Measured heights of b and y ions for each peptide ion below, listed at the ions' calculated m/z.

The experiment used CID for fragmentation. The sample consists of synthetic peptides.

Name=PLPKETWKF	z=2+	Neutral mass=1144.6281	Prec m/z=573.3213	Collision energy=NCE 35
#1 x=166.086 y=7 [y1]
#2 x=211.144 y=18 [b2]
#3 x=291.158 y=1 [y4 2+]
#4 x=294.181 y=6 [y2]
#5 x=308.197 y=1 [b3]
#6 x=333.695 y=1 [b6 2+]
#7 x=436.292 y=3 [b4]
#8 x=468.253 y=54 [y7 2+]
#9 x=480.261 y=3 [y3]
#10 x=490.782 y=100 [b8 2+]
#11 x=565.334 y=16 [b5]
#12 x=581.308 y=1 [y4]
#13 x=666.382 y=2 [b6]
#14 x=710.351 y=5 [y5]
#15 x=838.446 y=2 [y6]
#16 x=852.461 y=30 [b7]
#17 x=935.499 y=69 [y7]
#18 x=980.556 y=15 [b8]
#19 x=1048.583 y=1 [y8]
$$$$

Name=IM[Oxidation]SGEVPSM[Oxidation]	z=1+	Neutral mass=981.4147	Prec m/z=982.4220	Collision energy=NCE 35
#1 x=348.159 y=1 [b3]
#2 x=350.138 y=62 [y3]
#3 x=405.180 y=1 [b4]
#4 x=449.206 y=13 [y4]
#5 x=534.223 y=4 [b5]
#6 x=578.249 y=1 [y5]
#7 x=633.291 y=100 [b6]
#8 x=635.271 y=2 [y6]
#9 x=722.303 y=13 [y7]
#10 x=730.344 y=3 [b7]
#11 x=817.376 y=13 [b8]
#12 x=869.338 y=1 [y8]
$$$$

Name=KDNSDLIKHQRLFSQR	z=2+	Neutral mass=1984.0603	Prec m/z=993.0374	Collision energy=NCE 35
#1 x=303.178 y=1 [y2]
#2 x=390.210 y=2 [y3]
#3 x=445.204 y=1 [b4]
#4 x=526.280 y=1 [b9 2+]
#5 x=536.294 y=1 [y8 2+]
#6 x=537.278 y=1 [y4]
#7 x=560.231 y=4 [b5]
#8 x=590.309 y=1 [b10 2+]
#9 x=600.341 y=1 [y9 2+]
#10 x=650.362 y=4 [y5]
#11 x=668.360 y=1 [b11 2+]
#12 x=673.315 y=2 [b6]
#13 x=713.425 y=55 [y11 2+]
#14 x=724.902 y=1 [b12 2+]
#15 x=770.939 y=3 [y12 2+]
#16 x=786.399 y=4 [b7]
#17 x=798.436 y=1 [b13 2+]
#18 x=806.463 y=2 [y6]
#19 x=814.455 y=3 [y13 2+]
#20 x=841.952 y=4 [b14 2+]
#21 x=871.476 y=100 [y14 2+]
#22 x=905.982 y=5 [b15 2+]
#23 x=914.494 y=11 [b8]
#24 x=934.522 y=3 [y7]
#25 x=1051.553 y=1 [b9]
#26 x=1071.581 y=3 [y8]
#27 x=1179.612 y=1 [b10]
#28 x=1199.676 y=2 [y9]
#29 x=1312.760 y=1 [y10]
#30 x=1335.713 y=1 [b11]
#31 x=1425.844 y=4 [y11]
#32 x=1448.797 y=1 [b12]
#33 x=1540.871 y=1 [y12]
#34 x=1595.865 y=1 [b13]
#35 x=1627.903 y=1 [y13]
#36 x=1682.897 y=1 [b14]
#37 x=1810.956 y=3 [b15]
$$$$